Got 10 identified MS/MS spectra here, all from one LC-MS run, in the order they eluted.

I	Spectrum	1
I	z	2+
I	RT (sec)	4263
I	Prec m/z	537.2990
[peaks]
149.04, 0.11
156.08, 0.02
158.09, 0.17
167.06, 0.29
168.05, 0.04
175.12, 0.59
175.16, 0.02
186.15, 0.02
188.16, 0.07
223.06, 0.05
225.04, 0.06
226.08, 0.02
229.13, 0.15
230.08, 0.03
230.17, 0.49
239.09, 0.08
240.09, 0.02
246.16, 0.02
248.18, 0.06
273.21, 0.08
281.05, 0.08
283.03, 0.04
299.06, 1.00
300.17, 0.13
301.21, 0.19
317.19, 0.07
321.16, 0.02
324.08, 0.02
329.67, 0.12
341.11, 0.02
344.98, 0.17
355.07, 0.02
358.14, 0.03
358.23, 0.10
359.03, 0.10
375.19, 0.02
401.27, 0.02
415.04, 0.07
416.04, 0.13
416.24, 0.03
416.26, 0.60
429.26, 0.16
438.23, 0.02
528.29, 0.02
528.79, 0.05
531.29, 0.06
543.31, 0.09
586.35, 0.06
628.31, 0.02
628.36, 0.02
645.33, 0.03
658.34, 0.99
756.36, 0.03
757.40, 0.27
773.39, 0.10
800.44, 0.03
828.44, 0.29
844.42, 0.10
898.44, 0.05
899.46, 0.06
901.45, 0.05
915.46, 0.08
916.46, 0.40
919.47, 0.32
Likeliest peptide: [TMT6plex]-AQNDVAAR (0.99)
Annotated peaks:
* 175.12 = y(1)
* 246.16 = y(2)
* 317.19 = y(3)
* 416.26 = y(4)
* 531.29 = y(5)
* 645.33 = y(6)
* 773.39 = y(7)
* 301.21 = b(1)
* 429.26 = b(2)
* 543.31 = b(3)
* 658.34 = b(4)
* 757.40 = b(5)
* 828.44 = b(6)
* 158.09 = y(1)-NH3
* 229.13 = y(2)-NH3
* 300.17 = y(3)-NH3
* 756.36 = y(7)-NH3
* 273.21 = a(1)
* 401.27 = a(2)
* 800.44 = a(6)
* 528.29 = precursor-H2O++
* 528.79 = precursor-NH3++
* 230.08 = internal ND
* 358.14 = internal QND
* 230.17 = intact tag

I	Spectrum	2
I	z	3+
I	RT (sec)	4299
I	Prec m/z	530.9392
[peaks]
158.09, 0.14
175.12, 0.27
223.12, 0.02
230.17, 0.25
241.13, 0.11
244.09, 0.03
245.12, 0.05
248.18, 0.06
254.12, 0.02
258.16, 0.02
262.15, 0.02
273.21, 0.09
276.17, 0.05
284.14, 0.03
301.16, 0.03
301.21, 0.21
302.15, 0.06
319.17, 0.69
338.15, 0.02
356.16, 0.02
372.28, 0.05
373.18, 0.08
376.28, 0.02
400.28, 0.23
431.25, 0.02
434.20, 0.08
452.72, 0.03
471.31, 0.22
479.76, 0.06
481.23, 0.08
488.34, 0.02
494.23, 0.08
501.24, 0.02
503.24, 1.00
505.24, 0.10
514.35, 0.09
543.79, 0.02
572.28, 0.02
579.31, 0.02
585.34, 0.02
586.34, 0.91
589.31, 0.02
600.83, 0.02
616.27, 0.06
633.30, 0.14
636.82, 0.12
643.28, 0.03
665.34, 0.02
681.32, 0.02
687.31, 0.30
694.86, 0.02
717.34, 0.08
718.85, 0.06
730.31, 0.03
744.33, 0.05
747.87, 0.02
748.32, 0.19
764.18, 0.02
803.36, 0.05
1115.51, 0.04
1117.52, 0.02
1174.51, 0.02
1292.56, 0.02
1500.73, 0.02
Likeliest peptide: [TMT6plex]-AVADTRDQADGSR (0.99)
Annotated peaks:
* 175.12 = y(1)
* 262.15 = y(2)
* 319.17 = y(3)
* 434.20 = y(4)
* 505.24 = y(5)
* 633.30 = y(6)
* 748.32 = y(7)
* 452.72 = y(8)++
* 503.24 = y(9)++
* 301.21 = b(1)
* 400.28 = b(2)
* 471.31 = b(3)
* 586.34 = b(4)
* 479.76 = b(7)++
* 543.79 = b(8)++
* 579.31 = b(9)++
* 636.82 = b(10)++
* 665.34 = b(11)++
* 158.09 = y(1)-NH3
* 245.12 = y(2)-NH3
* 301.16 = y(3)-H2O
* 302.15 = y(3)-NH3
* 616.27 = y(6)-NH3
* 730.31 = y(7)-H2O
* 494.23 = y(9)-H2O++
* 1174.51 = y(11)-NH3
* 273.21 = a(1)
* 372.28 = a(2)
* 244.09 = internal DQ
* 258.16 = internal TR
* 373.18 = internal DTR
* 501.24 = internal TRDQ
* 230.17 = intact tag

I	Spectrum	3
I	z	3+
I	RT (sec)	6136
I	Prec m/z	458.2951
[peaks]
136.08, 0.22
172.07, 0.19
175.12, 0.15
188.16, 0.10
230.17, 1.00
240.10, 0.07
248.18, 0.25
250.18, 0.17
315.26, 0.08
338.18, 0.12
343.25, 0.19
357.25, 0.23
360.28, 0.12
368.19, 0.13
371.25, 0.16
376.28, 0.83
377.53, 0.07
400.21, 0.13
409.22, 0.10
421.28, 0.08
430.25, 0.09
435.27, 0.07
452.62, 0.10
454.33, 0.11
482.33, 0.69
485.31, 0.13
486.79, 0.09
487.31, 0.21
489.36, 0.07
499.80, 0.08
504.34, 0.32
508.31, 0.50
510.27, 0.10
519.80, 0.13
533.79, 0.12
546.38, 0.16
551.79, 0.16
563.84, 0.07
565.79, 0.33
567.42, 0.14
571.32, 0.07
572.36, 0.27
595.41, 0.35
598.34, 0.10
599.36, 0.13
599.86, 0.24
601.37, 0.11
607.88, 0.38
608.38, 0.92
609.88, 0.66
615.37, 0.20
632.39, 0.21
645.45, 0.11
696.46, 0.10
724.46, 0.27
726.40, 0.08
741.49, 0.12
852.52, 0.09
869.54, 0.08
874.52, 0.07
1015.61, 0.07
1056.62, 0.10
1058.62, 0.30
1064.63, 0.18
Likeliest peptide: [TMT6plex]-LRLEQQK[TMT6plex] (0.99)
Annotated peaks:
* 376.28 = y(1)
* 504.34 = y(2)
* 632.39 = y(3)
* 874.52 = y(5)
* 343.25 = b(1)
* 250.18 = b(2)++
* 741.49 = b(4)
* 371.25 = b(4)++
* 869.54 = b(5)
* 435.27 = b(5)++
* 487.31 = y(2)-NH3
* 615.37 = y(3)-NH3
* 482.33 = b(2)-NH3
* 595.41 = b(3)-NH3
* 724.46 = b(4)-NH3
* 852.52 = b(5)-NH3
* 315.26 = a(1)
* 452.62 = precursor-NH3+++
* 230.17 = intact tag

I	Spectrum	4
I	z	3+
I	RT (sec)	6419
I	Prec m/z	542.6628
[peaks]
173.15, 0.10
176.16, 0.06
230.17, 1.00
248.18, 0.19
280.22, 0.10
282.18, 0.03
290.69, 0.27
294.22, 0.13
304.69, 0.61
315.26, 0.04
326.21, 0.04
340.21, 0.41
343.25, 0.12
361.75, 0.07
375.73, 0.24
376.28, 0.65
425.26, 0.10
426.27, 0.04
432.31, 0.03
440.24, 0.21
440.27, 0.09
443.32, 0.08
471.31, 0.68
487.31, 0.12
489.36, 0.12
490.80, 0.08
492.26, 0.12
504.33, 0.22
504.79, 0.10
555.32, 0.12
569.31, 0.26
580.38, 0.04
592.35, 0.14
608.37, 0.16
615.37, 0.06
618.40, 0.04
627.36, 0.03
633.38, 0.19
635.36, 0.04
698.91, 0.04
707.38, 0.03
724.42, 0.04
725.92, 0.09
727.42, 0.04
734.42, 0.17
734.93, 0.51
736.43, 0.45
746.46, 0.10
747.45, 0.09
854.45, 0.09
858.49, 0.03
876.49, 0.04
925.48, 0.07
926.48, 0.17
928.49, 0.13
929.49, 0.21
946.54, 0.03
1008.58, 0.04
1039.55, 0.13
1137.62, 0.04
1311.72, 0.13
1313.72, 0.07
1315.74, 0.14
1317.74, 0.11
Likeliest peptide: [TMT6plex]-K[TMT6plex]EYEELK[TMT6plex] (0.95)
Annotated peaks:
* 376.28 = y(1)
* 489.36 = y(2)
* 618.40 = y(3)
* 747.45 = y(4)
* 1039.55 = y(6)
* 294.22 = b(1)++
* 440.27 = b(3)++
* 1008.58 = b(4)
* 504.79 = b(4)++
* 1137.62 = b(5)
* 569.31 = b(5)++
* 230.17 = intact tag
Probable co-eluting peptide: [TMT6plex]-LQHAAELEQK[TMT6plex], 3+, precursor 542.32. Ions: b(2) 471.31, y(2) 504.33, b(3) 608.37, y(3) 633.38, y(4) 746.46, y(6) 946.54

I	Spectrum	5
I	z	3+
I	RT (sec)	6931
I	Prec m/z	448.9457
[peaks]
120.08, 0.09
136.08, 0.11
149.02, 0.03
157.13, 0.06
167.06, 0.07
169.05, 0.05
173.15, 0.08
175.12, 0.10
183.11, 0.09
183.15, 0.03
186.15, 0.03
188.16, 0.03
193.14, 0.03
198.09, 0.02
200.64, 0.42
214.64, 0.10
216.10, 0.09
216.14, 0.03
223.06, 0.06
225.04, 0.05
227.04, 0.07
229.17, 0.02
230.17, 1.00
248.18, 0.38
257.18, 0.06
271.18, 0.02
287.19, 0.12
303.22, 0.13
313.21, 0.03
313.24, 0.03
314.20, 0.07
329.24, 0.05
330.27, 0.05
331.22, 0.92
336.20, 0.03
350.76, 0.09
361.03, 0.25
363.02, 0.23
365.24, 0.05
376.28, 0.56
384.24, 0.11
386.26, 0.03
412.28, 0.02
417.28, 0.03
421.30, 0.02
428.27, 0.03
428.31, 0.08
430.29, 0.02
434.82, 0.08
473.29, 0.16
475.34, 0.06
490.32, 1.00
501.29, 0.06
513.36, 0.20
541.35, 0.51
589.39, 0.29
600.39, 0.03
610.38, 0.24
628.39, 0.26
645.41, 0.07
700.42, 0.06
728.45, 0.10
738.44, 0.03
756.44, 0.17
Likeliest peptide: [TMT6plex]-TPLSQVNK[TMT6plex] (0.99)
Annotated peaks:
* 376.28 = y(1)
* 490.32 = y(2)
* 589.39 = y(3)
* 331.22 = b(1)
* 428.27 = b(2)
* 541.35 = b(3)
* 628.39 = b(4)
* 756.44 = b(5)
* 473.29 = y(2)-NH3
* 700.42 = y(4)-NH3
* 610.38 = b(4)-H2O
* 738.44 = b(5)-H2O
* 303.22 = a(1)
* 513.36 = a(3)
* 600.39 = a(4)
* 728.45 = a(5)
* 198.09 = internal SQ-H2O
* 216.10 = internal SQ
* 230.17 = intact tag

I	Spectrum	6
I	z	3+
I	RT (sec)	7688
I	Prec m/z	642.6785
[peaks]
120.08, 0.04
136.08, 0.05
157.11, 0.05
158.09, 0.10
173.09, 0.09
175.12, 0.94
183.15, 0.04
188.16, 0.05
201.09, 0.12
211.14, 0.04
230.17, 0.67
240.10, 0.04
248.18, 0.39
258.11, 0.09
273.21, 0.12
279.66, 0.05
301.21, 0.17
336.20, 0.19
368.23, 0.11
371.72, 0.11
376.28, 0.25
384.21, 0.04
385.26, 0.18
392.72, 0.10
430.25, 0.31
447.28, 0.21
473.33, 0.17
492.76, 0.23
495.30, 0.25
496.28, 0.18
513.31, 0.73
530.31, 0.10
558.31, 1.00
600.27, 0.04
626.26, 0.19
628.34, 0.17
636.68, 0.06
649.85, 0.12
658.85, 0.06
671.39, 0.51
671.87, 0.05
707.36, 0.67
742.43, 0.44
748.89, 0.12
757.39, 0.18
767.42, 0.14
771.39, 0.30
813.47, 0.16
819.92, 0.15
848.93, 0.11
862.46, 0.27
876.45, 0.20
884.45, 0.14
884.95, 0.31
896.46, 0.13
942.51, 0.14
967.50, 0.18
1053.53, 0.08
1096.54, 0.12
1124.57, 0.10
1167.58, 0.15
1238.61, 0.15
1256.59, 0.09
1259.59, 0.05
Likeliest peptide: [TMT6plex]-AEQLAAEAERDQPLR (0.99)
Annotated peaks:
* 175.12 = y(1)
* 385.26 = y(3)
* 513.31 = y(4)
* 628.34 = y(5)
* 392.72 = y(6)++
* 492.76 = y(8)++
* 748.89 = y(13)++
* 301.21 = b(1)
* 430.25 = b(2)
* 558.31 = b(3)
* 671.39 = b(4)
* 742.43 = b(5)
* 813.47 = b(6)
* 942.51 = b(7)
* 649.85 = b(10)++
* 707.36 = b(11)++
* 771.39 = b(12)++
* 819.92 = b(13)++
* 157.11 = y(1)-H2O
* 158.09 = y(1)-NH3
* 368.23 = y(3)-NH3
* 495.30 = y(4)-H2O
* 496.28 = y(4)-NH3
* 767.42 = y(6)-NH3
* 384.21 = y(6)-NH3++
* 896.46 = y(7)-NH3
* 967.50 = y(8)-NH3
* 1096.54 = y(9)-NH3
* 1167.58 = y(10)-NH3
* 1238.61 = y(11)-NH3
* 273.21 = a(1)
* 530.31 = a(3)
* 636.68 = precursor-H2O+++
* 173.09 = internal AE-CO
* 183.15 = internal PL-CO
* 201.09 = internal AE
* 211.14 = internal PL
* 240.10 = internal EQ-H2O
* 258.11 = internal EQ
* 230.17 = intact tag

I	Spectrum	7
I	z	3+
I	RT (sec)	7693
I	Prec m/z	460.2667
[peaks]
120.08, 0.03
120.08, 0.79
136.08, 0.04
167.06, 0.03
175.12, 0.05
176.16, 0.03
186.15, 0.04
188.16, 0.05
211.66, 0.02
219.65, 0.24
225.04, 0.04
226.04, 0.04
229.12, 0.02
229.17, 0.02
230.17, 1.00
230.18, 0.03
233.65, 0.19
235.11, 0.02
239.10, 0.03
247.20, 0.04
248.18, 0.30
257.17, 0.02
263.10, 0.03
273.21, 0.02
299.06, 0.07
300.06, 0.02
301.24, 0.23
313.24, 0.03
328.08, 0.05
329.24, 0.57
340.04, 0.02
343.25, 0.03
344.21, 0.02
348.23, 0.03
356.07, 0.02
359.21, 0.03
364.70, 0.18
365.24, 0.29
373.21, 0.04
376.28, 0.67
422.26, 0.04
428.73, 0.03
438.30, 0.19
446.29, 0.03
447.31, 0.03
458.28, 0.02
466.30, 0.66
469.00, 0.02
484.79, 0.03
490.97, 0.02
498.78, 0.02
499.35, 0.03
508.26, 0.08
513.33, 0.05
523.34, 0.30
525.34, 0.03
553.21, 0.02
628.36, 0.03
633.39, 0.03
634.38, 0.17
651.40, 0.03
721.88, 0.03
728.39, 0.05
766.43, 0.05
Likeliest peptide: [TMT6plex]-VHFDQFK[TMT6plex] (0.99)
Annotated peaks:
* 376.28 = y(1)
* 523.34 = y(2)
* 651.40 = y(3)
* 766.43 = y(4)
* 329.24 = b(1)
* 466.30 = b(2)
* 233.65 = b(2)++
* 728.39 = b(4)
* 364.70 = b(4)++
* 428.73 = b(5)++
* 634.38 = y(3)-NH3
* 301.24 = a(1)
* 438.30 = a(2)
* 235.11 = internal FD-CO
* 263.10 = internal FD
* 120.08 = Imm-F
* 230.17 = intact tag

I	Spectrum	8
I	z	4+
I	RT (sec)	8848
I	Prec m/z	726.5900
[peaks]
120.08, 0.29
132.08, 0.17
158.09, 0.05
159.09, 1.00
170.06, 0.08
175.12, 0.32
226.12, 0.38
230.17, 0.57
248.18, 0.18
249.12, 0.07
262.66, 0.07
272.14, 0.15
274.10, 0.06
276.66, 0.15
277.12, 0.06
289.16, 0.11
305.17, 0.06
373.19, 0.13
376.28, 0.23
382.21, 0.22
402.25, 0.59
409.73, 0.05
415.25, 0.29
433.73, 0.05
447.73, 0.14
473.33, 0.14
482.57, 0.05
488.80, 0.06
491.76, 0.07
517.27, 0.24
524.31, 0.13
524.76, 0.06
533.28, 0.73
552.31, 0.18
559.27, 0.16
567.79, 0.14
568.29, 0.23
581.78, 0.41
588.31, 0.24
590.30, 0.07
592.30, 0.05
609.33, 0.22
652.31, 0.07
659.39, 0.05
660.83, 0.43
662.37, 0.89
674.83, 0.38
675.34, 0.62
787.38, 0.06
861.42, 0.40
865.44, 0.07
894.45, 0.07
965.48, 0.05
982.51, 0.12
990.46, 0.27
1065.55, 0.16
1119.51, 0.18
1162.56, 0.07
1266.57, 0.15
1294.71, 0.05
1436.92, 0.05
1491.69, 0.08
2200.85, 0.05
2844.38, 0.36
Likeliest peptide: [TMT6plex]-ANHGPGMAM[Oxidation]NWPQFEEWSADLNR (0.90)
Annotated peaks:
* 175.12 = y(1)
* 289.16 = y(2)
* 402.25 = y(3)
* 517.27 = y(4)
* 588.31 = y(5)
* 675.34 = y(6)
* 861.42 = y(7)
* 990.46 = y(8)
* 1119.51 = y(9)
* 1266.57 = y(10)
* 1491.69 = y(12)
* 415.25 = b(2)
* 552.31 = b(3)
* 276.66 = b(3)++
* 609.33 = b(4)
* 305.17 = b(4)++
* 382.21 = b(6)++
* 894.45 = b(7)
* 447.73 = b(7)++
* 965.48 = b(8)
* 158.09 = y(1)-NH3
* 272.14 = y(2)-NH3
* 1162.56 = b(10)-CH4SO
* 524.31 = a(3)
* 226.12 = internal PQ
* 249.12 = internal FE-CO
* 274.10 = internal SAD
* 277.12 = internal FE
* 373.19 = internal PQF
* 120.08 = Imm-F
* 159.09 = Imm-W
* 230.17 = intact tag

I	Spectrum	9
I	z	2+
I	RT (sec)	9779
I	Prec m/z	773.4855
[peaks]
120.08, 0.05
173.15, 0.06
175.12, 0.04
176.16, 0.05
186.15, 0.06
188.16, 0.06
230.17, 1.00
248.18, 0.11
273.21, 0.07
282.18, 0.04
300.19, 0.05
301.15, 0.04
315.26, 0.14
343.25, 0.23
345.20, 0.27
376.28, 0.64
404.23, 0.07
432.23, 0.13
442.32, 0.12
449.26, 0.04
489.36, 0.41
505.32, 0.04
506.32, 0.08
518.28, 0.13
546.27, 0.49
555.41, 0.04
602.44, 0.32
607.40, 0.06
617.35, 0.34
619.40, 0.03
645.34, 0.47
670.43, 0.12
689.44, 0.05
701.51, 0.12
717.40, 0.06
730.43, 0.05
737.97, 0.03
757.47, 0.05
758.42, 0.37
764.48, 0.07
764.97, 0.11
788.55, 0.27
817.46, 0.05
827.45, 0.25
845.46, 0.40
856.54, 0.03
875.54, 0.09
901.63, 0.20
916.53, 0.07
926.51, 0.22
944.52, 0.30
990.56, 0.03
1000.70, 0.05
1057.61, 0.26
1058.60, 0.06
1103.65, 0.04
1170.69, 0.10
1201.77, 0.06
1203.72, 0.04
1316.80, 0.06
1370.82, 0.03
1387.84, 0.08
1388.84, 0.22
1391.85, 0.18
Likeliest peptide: [TMT6plex]-DSNVLSVIIK[TMT6plex] (0.99)
Annotated peaks:
* 376.28 = y(1)
* 489.36 = y(2)
* 602.44 = y(3)
* 701.51 = y(4)
* 788.55 = y(5)
* 901.63 = y(6)
* 1000.70 = y(7)
* 1201.77 = y(9)
* 345.20 = b(1)
* 432.23 = b(2)
* 546.27 = b(3)
* 645.34 = b(4)
* 758.42 = b(5)
* 845.46 = b(6)
* 944.52 = b(7)
* 1057.61 = b(8)
* 1170.69 = b(9)
* 827.45 = b(6)-H2O
* 926.51 = b(7)-H2O
* 404.23 = a(2)
* 518.28 = a(3)
* 617.35 = a(4)
* 730.43 = a(5)
* 817.46 = a(6)
* 916.53 = a(7)
* 764.48 = precursor-H2O++
* 764.97 = precursor-NH3++
* 282.18 = internal VLS-H2O
* 300.19 = internal VLS
* 301.15 = internal SNV
* 230.17 = intact tag

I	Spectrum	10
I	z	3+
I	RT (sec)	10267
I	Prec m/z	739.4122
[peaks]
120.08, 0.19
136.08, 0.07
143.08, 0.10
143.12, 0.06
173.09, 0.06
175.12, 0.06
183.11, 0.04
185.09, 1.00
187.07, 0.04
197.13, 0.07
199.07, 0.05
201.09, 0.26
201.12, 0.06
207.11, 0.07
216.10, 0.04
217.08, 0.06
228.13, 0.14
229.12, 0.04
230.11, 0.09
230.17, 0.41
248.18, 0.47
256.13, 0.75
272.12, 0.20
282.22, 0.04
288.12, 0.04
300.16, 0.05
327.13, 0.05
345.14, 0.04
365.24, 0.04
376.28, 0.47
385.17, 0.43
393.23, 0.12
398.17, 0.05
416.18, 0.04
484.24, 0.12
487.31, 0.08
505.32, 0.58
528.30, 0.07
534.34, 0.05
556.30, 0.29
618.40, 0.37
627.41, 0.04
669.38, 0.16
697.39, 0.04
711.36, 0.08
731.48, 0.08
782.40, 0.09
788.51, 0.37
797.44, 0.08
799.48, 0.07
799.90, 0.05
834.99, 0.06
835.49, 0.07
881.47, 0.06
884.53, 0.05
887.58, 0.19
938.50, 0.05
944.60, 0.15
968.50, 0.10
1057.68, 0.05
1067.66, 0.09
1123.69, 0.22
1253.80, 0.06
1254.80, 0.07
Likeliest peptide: [Acetyl]-AAAEVADTQLM[Oxidation]LGVGLIEK[TMT6plex] (0.90)
Annotated peaks:
* 376.28 = y(1)
* 505.32 = y(2)
* 618.40 = y(3)
* 731.48 = y(4)
* 788.51 = y(5)
* 887.58 = y(6)
* 944.60 = y(7)
* 1057.68 = y(8)
* 185.09 = b(2)
* 256.13 = b(3)
* 385.17 = b(4)
* 484.24 = b(5)
* 487.31 = y(2)-H2O
* 1253.80 = y(10)-CH4SO
* 228.13 = a(3)
* 143.08 = internal AA
* 173.09 = internal AE-CO
* 187.07 = internal AD
* 199.07 = internal DT-H2O
* 201.09 = internal AE
* 201.12 = internal EV-CO
* 217.08 = internal DT
* 229.12 = internal EV
* 230.11 = internal TQ
* 272.12 = internal AAE
* 288.12 = internal ADT
* 300.16 = internal AEV
* 327.13 = internal DTQ-H2O
* 345.14 = internal DTQ
* 416.18 = internal ADTQ
* 230.17 = intact tag
* 1254.80 = y(10)-CH4SO M+1

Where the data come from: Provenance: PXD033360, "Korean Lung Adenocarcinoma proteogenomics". Derived from Homo sapiens. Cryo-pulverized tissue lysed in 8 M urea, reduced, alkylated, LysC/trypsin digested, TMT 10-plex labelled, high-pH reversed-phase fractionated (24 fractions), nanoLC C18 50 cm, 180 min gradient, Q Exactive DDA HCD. Recorded for this sample: material: lung tissue; clinical group: never-smoker lung adenocarcinoma without EGFR or ALK alteration; extract: tryptic peptides, high-pH reversed-phase fraction, global proteome; fraction: 14. Proteins were proteolysed with trypsin. Data were collected with HCD fragmentation on Q Exactive.